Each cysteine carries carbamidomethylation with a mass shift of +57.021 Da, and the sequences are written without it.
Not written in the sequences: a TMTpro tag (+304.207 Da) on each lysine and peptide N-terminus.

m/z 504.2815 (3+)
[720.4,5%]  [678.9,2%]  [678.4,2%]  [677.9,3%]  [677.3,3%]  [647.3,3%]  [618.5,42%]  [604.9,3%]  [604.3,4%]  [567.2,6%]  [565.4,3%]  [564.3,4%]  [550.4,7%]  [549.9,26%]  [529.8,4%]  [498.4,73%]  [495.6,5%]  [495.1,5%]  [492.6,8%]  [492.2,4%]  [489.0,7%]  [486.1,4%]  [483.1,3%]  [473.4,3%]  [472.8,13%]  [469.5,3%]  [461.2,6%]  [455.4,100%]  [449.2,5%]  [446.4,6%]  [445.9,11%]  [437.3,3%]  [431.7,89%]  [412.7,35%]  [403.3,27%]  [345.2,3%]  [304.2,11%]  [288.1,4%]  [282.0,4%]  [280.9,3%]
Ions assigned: 412.7 [b9^3] | 431.7 [b10^3] | 455.4 [b11^3] | 461.2 [b1] | 472.8 [b6^2] | 498.4 [p-18^3] | 549.9 [b8^2] | 567.2 [y6] | 618.5 [b9^2]
Match: RVEALAPGHGAE, very high
Modifications: only the fixed ones
Formula: C59[13C]7H108N18[15N]2O20
Precursor mass error: +0.2 ppm
Protein match: Putative pterin-4-alpha-carbinolamine dehydratase (KY5_6883, A0A291QJK4)
Organism: Streptomyces formicae
Measured neutral mass: 1509.823 Da
Order not shown by the fragments: V2-A6, P7-G8

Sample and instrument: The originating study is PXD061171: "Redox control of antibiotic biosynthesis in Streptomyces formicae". Organism(s): Streptomyces formicae. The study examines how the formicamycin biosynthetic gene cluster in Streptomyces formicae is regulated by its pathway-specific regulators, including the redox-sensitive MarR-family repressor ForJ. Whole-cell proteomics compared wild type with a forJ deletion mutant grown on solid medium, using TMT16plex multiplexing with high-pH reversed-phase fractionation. Recorded for this sample: material: whole-cell biomass; medium: SFM agar; time: 5 days growth. Protein digestion was performed with trypsin. Peptides were fragmented with CID and the spectra were recorded on Orbitrap Eclipse. Low-resolution MS/MS; allow 0.5 m/z on fragment masses.